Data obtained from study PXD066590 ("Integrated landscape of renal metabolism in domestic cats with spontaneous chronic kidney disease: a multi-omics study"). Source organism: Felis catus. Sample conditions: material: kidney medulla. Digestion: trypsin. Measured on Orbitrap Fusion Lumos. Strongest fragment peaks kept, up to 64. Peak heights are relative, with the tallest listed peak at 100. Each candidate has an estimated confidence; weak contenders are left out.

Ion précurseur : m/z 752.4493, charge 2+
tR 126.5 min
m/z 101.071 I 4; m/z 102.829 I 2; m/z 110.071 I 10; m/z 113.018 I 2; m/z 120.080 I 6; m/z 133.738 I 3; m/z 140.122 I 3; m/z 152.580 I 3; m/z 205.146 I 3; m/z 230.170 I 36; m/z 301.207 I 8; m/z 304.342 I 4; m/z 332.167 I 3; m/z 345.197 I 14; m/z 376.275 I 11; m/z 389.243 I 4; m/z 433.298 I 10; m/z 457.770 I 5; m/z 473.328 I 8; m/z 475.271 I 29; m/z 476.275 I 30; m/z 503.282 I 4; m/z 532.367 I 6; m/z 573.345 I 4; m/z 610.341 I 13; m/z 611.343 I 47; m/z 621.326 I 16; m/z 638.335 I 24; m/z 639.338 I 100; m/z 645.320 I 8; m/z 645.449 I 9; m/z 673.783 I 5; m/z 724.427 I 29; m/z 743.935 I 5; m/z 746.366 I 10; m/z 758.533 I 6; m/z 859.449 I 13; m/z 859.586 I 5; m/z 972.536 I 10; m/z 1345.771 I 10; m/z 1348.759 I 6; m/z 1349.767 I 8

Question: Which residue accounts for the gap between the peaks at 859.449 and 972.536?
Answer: A difference of 113.087 is observed; it matches leucine or isoleucine (L/I), residue mass 113.084.

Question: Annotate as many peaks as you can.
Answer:
- 376.275: y1 +K[TMT6plex]
- 433.298: y2 +G
- 532.367: y3 +V
- 645.449: y4 +I
- 758.533: y5 +L
- 859.586: y6 +T
- 345.197: b1 +[TMT6plex]-D
- 645.320: b3 +WN
- 746.366: b4 +T
- 859.449: b5 +L
- 972.536: b6 +I
- 503.282: a2
- 743.935: precursor-NH3^2+
- 230.170: cleaved tag

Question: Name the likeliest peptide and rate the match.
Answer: {"[TMT6plex]-DWNTLIVGK[TMT6plex]": 0.99}

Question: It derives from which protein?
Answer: Protein arginine N-methyltransferase 5 (PRMT5, A0ABI7XKM1), residues 77 to 85.

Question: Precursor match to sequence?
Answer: Theory gives m/z 752.4504; the error is then -1.5 ppm.